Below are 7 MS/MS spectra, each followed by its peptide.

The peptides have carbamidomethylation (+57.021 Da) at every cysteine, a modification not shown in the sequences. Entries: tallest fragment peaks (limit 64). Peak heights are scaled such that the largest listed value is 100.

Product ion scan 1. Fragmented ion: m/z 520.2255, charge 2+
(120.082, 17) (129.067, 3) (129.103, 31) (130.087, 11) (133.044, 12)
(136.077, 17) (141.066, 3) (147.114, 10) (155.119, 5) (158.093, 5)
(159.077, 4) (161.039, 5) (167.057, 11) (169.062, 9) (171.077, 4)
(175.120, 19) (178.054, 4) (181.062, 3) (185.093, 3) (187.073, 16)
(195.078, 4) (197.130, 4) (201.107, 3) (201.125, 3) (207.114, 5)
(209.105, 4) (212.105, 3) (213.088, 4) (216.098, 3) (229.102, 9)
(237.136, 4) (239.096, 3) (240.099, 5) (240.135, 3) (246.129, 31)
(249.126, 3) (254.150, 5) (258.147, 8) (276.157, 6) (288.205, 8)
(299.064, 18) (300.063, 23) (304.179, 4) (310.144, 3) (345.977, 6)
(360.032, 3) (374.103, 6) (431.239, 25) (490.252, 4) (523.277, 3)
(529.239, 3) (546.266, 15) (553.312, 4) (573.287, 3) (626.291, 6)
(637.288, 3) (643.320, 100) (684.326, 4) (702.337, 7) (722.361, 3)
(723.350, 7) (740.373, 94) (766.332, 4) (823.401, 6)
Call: CLEM(+15.99)DVEK
Confidence: 0.90
Lower-ranked matches: none close
Formula: C41H70N10O17S2
Mass error: +0.3 ppm
Share of listed intensity explained: 20%
Fragment matches: 147.11: y1, 276.16: y2, 490.25: y4, 637.29: y5, 766.33: y6, 129.10: y1-H2O, 130.09: y1-NH3, 258.15: y2-H2O, 573.29: y5-CH4SO, 310.14: y5-H2O++, 702.34: y6-CH4SO, 133.04: a1, 246.13: a2

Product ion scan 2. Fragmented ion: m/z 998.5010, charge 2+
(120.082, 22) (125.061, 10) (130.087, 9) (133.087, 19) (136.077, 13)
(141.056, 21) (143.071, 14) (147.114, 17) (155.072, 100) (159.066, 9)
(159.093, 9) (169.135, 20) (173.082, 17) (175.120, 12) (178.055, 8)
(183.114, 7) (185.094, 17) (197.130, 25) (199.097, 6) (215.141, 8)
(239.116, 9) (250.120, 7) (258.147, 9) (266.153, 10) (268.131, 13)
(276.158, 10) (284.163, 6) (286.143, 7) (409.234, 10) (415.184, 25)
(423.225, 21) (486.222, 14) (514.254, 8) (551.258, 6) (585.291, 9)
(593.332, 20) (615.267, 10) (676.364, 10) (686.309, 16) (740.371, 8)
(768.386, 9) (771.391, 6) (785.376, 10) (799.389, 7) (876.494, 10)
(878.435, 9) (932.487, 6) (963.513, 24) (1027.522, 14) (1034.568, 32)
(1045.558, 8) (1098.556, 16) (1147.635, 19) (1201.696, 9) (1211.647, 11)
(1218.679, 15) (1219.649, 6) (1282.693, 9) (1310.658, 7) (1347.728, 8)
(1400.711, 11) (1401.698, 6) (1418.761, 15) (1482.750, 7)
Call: VPSTEAEALASSLM(+15.99)GLFEK
Confidence: 0.99
Lower-ranked matches: none close
Formula: C87H142N20O31S
Mass error: +0.2 ppm
Share of listed intensity explained: 44%
Species: Homo sapiens
Fragment matches: 147.11: y1, 276.16: y2, 423.23: y3, 593.33: y5, 740.37: y6, 1027.52: y9, 1098.56: y10, 1211.65: y11, 1282.69: y12, 1482.75: y14, 197.13: b2, 284.16: b3, 514.25: b5, 585.29: b6, 785.38: b8, 130.09: y1-NH3, 258.15: y2-H2O, 876.49: y8-CH4SO, 1218.68: y12-CH4SO, 1347.73: y13-CH4SO, 1418.76: y14-CH4SO, 266.15: b3-H2O, 169.14: a2, 268.13: internal PST-H2O, 286.14: internal PST, 415.18: internal PSTE, 486.22: internal PSTEA, 615.27: internal PSTEAE, 120.08: imm. F

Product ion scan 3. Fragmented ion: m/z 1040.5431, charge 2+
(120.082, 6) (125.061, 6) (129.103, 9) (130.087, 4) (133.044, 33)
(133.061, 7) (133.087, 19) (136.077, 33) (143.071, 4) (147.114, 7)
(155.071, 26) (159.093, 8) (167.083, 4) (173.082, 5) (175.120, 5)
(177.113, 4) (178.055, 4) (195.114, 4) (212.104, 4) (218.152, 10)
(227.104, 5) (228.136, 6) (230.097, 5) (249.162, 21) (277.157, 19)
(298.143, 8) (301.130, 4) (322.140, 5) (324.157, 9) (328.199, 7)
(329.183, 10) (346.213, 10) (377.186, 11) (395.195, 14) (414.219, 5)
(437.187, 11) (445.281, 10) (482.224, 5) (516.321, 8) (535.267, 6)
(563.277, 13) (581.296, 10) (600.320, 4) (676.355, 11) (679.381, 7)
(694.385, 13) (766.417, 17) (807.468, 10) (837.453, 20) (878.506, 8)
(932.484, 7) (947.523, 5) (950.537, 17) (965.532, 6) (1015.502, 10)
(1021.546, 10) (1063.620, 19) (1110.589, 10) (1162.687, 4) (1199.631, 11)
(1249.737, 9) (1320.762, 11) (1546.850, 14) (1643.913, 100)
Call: IYCPPEASVLLASYAVQAK
Confidence: 0.99
Lower-ranked matches: none close
Formula: C95H150N22O28S
Mass error: +0.3 ppm
Share of listed intensity explained: 65%
Species: Homo sapiens
Fragment matches: 147.11: y1, 218.15: y2, 346.21: y3, 445.28: y4, 516.32: y5, 679.38: y6, 766.42: y7, 837.45: y8, 950.54: y9, 1063.62: y10, 1162.69: y11, 1249.74: y12, 1320.76: y13, 1546.85: y15, 1643.91: y16, 277.16: b2, 437.19: b3, 129.10: y1-H2O, 130.09: y1-NH3, 328.20: y3-H2O, 329.18: y3-NH3, 249.16: a2, 195.11: internal PP, 227.10: internal PE, 228.14: internal VQ, 298.14: internal PEA, 322.14: internal ASY, 324.16: internal PPE, 395.20: internal PPEA, 581.30: internal PPEASV, 133.04: imm. C(cam), 136.08: imm. Y

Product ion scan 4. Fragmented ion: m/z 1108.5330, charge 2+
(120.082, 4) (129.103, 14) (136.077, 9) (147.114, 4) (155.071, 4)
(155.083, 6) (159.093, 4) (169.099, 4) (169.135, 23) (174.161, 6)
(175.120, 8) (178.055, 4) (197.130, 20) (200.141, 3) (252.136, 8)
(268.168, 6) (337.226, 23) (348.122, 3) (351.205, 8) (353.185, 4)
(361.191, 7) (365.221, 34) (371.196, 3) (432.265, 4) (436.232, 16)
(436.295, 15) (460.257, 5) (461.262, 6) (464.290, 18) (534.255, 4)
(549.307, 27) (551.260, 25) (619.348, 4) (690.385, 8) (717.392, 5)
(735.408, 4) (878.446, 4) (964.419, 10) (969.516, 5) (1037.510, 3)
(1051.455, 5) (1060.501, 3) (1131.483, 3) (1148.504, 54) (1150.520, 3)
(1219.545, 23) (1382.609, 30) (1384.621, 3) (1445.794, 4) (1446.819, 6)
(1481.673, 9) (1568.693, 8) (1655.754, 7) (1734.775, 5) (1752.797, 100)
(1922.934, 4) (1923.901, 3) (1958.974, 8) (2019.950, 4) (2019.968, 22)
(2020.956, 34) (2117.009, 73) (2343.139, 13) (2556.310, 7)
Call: VPPGLPSSVYAPSPNSDDFNR
Confidence: 0.99
Lower-ranked matches: none close
Formula: C98H146N26O33
Mass error: -1.4 ppm
Share of listed intensity explained: 72%
Species: Homo sapiens
Fragment matches: 175.12: y1, 436.23: y3, 551.26: y4, 964.42: y8, 1051.46: y9, 1148.50: y10, 1219.55: y11, 1382.61: y12, 1481.67: y13, 1568.69: y14, 1655.75: y15, 1752.80: y16, 2019.95: y19, 2117.01: y20, 197.13: b2, 351.21: b4, 464.29: b5, 735.41: b8, 1131.48: y10-NH3, 1734.78: y16-H2O, 717.39: b8-H2O, 169.14: a2, 436.30: a5, 155.08: internal PG, 169.10: internal AP, 252.14: internal PPG, 268.17: internal PGL, 353.19: internal APSP, 365.22: internal PPGL, 371.20: internal PSSV, 549.31: internal PPGLPS, 120.08: imm. F, 136.08: imm. Y

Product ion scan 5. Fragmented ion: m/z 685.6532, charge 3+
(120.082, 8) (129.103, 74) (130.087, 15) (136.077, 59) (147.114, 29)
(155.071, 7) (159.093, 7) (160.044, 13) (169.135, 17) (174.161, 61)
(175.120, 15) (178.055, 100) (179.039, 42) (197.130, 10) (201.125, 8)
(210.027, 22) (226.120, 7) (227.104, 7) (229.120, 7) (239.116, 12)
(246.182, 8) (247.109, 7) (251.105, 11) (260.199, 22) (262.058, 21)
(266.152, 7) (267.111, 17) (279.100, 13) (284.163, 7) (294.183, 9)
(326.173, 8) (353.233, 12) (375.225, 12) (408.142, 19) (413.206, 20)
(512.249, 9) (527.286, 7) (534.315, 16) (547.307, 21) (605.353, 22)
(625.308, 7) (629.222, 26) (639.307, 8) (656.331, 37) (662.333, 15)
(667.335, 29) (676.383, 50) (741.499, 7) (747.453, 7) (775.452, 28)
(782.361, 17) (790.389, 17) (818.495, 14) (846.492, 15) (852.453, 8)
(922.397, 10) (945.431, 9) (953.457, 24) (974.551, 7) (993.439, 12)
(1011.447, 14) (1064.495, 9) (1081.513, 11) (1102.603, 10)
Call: DKPSVEPVEEYDYEDLK
Confidence: 0.99
Lower-ranked matches: none close
Formula: C91H135N19O35
Mass error: +0.5 ppm
Share of listed intensity explained: 34%
Species: Homo sapiens
Fragment matches: 147.11: y1, 260.20: y2, 375.23: y3, 667.34: y5, 782.36: y6, 945.43: y7, 527.29: b5, 656.33: b6, 852.45: b8, 129.10: y1-H2O, 130.09: y1-NH3, 226.12: b2-H2O, 227.10: b2-NH3, 639.31: b6-NH3, 266.15: internal PSV-H2O, 284.16: internal PSV, 326.17: internal VEP, 408.14: internal EYD, 413.21: internal PSVE, 136.08: imm. Y

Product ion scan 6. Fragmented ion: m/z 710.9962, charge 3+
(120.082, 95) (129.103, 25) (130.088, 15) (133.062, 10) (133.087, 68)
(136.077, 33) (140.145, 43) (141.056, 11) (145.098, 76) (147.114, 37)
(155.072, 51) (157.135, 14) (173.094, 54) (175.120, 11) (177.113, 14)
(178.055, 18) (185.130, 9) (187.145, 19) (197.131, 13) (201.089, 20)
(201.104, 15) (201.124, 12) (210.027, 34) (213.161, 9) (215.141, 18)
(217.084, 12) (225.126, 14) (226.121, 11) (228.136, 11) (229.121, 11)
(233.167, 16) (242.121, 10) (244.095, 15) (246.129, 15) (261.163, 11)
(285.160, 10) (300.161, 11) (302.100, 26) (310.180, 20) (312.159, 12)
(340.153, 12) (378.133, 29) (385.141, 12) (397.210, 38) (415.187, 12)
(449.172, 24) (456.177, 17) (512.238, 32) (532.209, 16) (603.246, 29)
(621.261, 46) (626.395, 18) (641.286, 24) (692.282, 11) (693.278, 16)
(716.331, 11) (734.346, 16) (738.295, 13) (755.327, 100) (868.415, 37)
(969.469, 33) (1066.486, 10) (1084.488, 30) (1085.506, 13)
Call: TAFDDAIAELDTLNEDSYK
Confidence: 0.99
Lower-ranked matches: none close
Formula: C92H139N21O37
Mass error: +1.3 ppm
Share of listed intensity explained: 68%
Species: Homo sapiens
Fragment matches: 147.11: y1, 310.18: y2, 397.21: y3, 512.24: y4, 641.29: y5, 755.33: y6, 868.42: y7, 969.47: y8, 1084.49: y9, 173.09: b2, 621.26: b6, 734.35: b7, 129.10: y1-H2O, 130.09: y1-NH3, 738.30: y6-NH3, 1066.49: y9-H2O, 532.21: b5-H2O, 603.25: b6-H2O, 716.33: b7-H2O, 145.10: a2, 157.14: internal AI-CO, 185.13: internal AI, 187.15: internal TL-CO, 197.13: internal TL-H2O, 201.09: internal AE, 201.12: internal LD-CO, 215.14: internal TL, 217.08: internal DT, 228.14: internal LN, 229.12: internal LD, 244.10: internal NE, 300.16: internal DAI, 302.10: internal DDA, 378.13: internal FDD, 415.19: internal DDAI, 449.17: internal AFDD, 120.08: imm. F, 136.08: imm. Y

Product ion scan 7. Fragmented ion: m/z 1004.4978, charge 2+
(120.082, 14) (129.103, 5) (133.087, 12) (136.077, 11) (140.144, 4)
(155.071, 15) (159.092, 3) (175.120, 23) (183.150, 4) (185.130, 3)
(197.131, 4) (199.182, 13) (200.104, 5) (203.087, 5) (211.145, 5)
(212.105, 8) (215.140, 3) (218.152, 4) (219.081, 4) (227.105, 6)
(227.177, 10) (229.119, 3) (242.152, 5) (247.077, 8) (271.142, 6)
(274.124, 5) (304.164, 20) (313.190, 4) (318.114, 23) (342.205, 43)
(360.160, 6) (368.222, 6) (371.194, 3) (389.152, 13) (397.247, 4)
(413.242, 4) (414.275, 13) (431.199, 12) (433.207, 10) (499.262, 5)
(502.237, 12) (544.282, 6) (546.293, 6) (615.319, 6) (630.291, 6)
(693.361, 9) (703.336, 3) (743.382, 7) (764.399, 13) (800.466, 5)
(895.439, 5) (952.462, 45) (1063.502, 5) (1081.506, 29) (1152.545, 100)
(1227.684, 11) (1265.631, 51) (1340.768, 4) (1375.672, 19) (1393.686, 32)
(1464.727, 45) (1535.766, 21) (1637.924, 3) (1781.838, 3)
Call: LLDMAAQIAEGMAFIEER
Confidence: 0.99
Lower-ranked matches: none close
Formula: C87H142N22O28S2
Mass error: +0.3 ppm
Share of listed intensity explained: 80%
Species: Homo sapiens
Fragment matches: 175.12: y1, 304.16: y2, 433.21: y3, 546.29: y4, 693.36: y5, 764.40: y6, 895.44: y7, 952.46: y8, 1081.51: y9, 1152.55: y10, 1265.63: y11, 1393.69: y12, 1464.73: y13, 1535.77: y14, 1781.84: y16, 227.18: b2, 342.21: b3, 544.28: b5, 615.32: b6, 743.38: b7, 1063.50: y9-H2O, 1375.67: y12-H2O, 199.18: a2, 185.13: internal IA, 200.10: internal AQ, 203.09: internal MA, 219.08: internal DM-CO, 229.12: internal LD, 242.15: internal QI, 247.08: internal DM, 271.14: internal AAQ, 274.12: internal MAA, 313.19: internal AQI, 318.11: internal DMA, 360.16: internal LDM, 371.19: internal IAEG, 389.15: internal DMAA, 431.20: internal LDMA, 120.08: imm. F

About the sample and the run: Organism of origin: Homo sapiens. Protein digestion was performed with trypsin. Run on Q Exactive. The peak lists were processed by MaxQuant, which moves fragments of known charge to their 1+ m/z.